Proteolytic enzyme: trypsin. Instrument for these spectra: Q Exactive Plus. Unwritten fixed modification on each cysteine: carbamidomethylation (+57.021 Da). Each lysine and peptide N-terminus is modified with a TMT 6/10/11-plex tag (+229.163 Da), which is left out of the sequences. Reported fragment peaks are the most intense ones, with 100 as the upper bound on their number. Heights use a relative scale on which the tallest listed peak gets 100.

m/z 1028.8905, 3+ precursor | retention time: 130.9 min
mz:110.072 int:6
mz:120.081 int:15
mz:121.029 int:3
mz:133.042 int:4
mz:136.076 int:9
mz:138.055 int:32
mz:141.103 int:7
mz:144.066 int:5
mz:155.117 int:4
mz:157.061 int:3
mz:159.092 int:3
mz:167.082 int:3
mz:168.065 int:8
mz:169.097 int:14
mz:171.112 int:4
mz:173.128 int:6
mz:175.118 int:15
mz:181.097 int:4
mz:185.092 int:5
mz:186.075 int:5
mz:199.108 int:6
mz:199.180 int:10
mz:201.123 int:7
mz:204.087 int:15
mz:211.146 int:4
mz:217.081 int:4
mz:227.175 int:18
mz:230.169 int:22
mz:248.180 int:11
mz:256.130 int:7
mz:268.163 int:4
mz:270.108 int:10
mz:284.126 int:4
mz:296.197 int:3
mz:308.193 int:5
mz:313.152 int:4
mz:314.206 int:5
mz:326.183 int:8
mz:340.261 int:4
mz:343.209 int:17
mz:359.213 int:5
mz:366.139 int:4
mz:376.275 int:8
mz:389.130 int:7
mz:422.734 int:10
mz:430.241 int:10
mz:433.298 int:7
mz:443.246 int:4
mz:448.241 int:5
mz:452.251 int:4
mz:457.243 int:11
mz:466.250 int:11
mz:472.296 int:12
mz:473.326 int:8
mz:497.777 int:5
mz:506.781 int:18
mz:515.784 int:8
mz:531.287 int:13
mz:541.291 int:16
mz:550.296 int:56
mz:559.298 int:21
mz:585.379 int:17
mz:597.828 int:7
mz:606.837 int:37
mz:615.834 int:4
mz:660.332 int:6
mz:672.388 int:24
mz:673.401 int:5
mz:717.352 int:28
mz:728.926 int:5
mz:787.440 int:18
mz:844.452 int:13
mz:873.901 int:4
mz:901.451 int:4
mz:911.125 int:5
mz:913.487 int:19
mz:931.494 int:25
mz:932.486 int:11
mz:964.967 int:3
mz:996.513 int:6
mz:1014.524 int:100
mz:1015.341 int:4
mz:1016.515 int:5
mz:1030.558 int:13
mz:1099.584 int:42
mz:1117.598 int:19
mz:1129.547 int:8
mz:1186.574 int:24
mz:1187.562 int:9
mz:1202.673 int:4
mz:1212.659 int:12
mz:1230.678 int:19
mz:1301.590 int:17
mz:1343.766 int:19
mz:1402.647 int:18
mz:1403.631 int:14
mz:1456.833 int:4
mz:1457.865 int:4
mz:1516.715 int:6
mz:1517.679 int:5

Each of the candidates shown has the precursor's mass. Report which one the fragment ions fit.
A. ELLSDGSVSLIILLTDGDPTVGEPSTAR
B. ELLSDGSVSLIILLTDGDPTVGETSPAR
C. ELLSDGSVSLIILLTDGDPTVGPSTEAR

The peptide is ELLSDGSVSLIILLTDGDPTVGETSPAR (B).

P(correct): 0.99
Fragment assignments: y1 175.118; y3 343.209; y4 430.241; y5 531.287; y6 660.332; y7 717.352; y10 1014.524; y11 1129.547; y12 1186.574; y13 1301.590; y14 1402.647; b1 359.213; b2 472.296; b3 585.379; b5 787.440; b6 844.452; b7 931.494; b8 1030.558; b9 1117.598; b10 1230.678; b11 1343.766; b12 1456.833; y3-NH3 326.183; y10-H2O 996.513; b7-H2O 913.487; b9-H2O 1099.584; b10-H2O 1212.659; int(PA-CO) 141.103; int(SP-H2O) 167.082; int(PA) 169.097; int(PT-CO) 171.112; int(LS-CO) 173.128; int(PT-H2O) 181.097; int(SP) 185.092; int(PT) 199.108; int(LL-CO) 199.180; int(LS) 201.123; int(TD) 217.081; int(LL) 227.175; int(SPA) 256.130; int(GDP) 270.108; int(LLS-H2O) 296.197; int(LLS) 314.206; int(LII) 340.261; int(TDGD) 389.130; tag ion 230.169